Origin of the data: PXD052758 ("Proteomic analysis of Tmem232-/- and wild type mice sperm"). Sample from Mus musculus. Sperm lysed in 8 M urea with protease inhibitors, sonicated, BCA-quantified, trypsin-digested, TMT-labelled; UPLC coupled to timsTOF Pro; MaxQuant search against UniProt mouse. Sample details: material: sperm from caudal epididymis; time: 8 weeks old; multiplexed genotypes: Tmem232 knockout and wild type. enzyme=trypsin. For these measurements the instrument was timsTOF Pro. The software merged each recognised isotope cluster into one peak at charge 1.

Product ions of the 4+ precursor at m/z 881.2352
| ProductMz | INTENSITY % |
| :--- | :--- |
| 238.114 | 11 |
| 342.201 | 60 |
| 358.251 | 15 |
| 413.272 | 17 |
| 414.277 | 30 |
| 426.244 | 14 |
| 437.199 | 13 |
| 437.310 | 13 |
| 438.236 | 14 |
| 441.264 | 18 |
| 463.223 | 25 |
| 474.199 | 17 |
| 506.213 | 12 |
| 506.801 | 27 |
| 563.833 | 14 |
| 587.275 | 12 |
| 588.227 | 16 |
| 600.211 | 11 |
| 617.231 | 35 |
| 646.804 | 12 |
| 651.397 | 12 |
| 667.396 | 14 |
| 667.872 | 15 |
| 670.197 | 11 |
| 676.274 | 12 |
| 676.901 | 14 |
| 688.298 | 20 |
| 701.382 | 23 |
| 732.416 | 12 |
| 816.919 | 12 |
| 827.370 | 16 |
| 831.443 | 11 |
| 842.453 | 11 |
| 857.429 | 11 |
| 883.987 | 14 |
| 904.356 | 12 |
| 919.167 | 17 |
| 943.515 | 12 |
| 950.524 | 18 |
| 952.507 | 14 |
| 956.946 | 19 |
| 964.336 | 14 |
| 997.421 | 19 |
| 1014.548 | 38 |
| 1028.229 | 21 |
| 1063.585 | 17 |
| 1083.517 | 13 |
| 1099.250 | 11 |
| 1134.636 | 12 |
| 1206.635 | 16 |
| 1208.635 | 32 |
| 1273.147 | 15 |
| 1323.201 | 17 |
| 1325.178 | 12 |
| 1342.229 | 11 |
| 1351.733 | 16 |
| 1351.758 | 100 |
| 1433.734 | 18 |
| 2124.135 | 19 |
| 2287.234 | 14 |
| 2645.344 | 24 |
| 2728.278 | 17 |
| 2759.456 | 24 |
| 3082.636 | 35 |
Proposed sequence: no peptide assigned